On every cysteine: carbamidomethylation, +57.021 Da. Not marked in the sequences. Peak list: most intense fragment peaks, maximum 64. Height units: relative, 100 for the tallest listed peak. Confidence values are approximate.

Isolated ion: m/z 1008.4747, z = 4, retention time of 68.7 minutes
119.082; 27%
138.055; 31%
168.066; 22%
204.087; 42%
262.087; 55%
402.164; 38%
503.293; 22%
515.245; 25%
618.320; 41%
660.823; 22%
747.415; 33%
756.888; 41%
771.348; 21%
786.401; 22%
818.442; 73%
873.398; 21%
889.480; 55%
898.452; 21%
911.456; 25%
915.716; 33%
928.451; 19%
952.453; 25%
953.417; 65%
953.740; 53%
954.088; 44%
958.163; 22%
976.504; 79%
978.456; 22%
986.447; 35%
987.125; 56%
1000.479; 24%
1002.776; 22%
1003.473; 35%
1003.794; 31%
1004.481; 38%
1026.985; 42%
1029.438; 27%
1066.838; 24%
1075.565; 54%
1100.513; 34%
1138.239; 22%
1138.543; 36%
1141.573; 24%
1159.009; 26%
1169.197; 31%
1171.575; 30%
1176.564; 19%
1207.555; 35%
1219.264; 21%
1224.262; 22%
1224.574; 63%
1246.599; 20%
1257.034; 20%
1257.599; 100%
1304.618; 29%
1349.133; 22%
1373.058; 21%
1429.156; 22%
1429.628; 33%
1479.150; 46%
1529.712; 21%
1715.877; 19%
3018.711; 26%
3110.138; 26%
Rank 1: TCVCVLTGHNHYVMCAQFHPSEDLVVSASLDQTVR
Assignment confidence: 0.90
Modified residues: only the fixed ones; Theoretical neutral mass: 4029.8594 Da; Precursor mass error: +2.6 ppm; Share of listed intensity explained: 24%; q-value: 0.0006; Species: Mus musculus; Observed mass: 4029.870 Da; Order taken from the database: T1-C2, C4-V13, M14-H19, P20-V25, S29-L30, Q32-R35
Fragment matches: y4 503.293, y5 618.320, y7 818.442, y8 889.480, y9 976.504, y10 1075.565, y16 1715.877, y32+++ 1224.262, b2 262.087, b13++ 771.348, b30+++ 1138.543, y21-NH3++ 1171.575, b8-H2O 873.398

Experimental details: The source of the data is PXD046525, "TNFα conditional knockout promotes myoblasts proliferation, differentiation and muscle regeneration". Species of origin: Mus musculus. Sample details: material: primary myoblasts; genotype: floxed control (Tnf flox); time: 2 days differentiation; extract: cytoplasmic protein fraction. Cleavage enzyme: trypsin. Fragmentation: HCD; instrument: Orbitrap Exploris 480.